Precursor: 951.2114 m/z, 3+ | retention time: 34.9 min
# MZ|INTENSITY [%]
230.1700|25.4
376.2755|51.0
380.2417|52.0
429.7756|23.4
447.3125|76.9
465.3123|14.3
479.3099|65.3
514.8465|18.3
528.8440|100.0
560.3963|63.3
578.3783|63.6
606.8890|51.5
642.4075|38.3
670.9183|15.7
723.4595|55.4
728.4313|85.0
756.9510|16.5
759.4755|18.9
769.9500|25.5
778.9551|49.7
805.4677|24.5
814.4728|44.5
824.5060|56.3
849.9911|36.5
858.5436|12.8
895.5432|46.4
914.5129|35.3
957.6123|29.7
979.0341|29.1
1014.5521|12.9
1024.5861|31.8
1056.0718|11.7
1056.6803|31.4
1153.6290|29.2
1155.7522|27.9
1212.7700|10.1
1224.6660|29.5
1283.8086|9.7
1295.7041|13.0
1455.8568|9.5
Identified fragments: 376.2755 y1 +K[+229.1629]; 447.3125 y2 +A; 560.3963 y3 +L; 723.4595 y4 +Y; 824.5060 y5 +T; 895.5432 y6 +A; 1024.5861 y7 +E; 1153.6290 y8 +E; 1224.6660 y9 +A; 1295.7041 y10 +A; 759.4755 b3 +[+229.1629]-GK[+229.1629]D; 380.2417 b3²⁺; 858.5436 b4 +V; 429.7756 b4²⁺; 957.6123 b5 +V; 479.3099 b5²⁺; 1056.6803 b6 +V; 528.8440 b6²⁺; 1155.7522 b7 +V; 578.3783 b7²⁺; 1212.7700 b8 +G; 606.8890 b8²⁺; 1283.8086 b9 +A; 642.4075 b9²⁺; 670.9183 b10²⁺ +G; 1455.8568 b11 +D; 728.4313 b11²⁺; 778.9551 b12²⁺ +T; 814.4728 b13²⁺ +A; 849.9911 b14²⁺ +A; 914.5129 b15²⁺ +E; 979.0341 b16²⁺ +E; 1014.5521 b17²⁺ +A; 769.9500 b12-H2O²⁺; 805.4677 b13-H2O²⁺; 1056.0718 b18-H2O²⁺; 230.1700 cleaved tag
Candidates, best first: {"[+229.1629]-GK[+229.1629]DVVVVGAGDTAAEEATYLAK[+229.1629]": "highly likely, 90%"}
Modified residues: a TMT 6/10/11-plex tag on the N-terminus, a TMT 6/10/11-plex tag on K2 and a TMT 6/10/11-plex tag on K22
Elemental formula: C118[13C]12H214N27[15N]3O40
Calculated mass: 2850.5947 Da
Explained intensity: 97%
Bond coverage: 19 of 21
Stretches of unproven order: G1-D3

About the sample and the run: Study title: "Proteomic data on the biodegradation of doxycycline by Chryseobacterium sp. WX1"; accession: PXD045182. Taxon: Chryseobacterium sp. P567. Enzymatic digestion was performed using trypsin. Spectra were acquired by HCD fragmentation; the instrument was Orbitrap Exploris 480.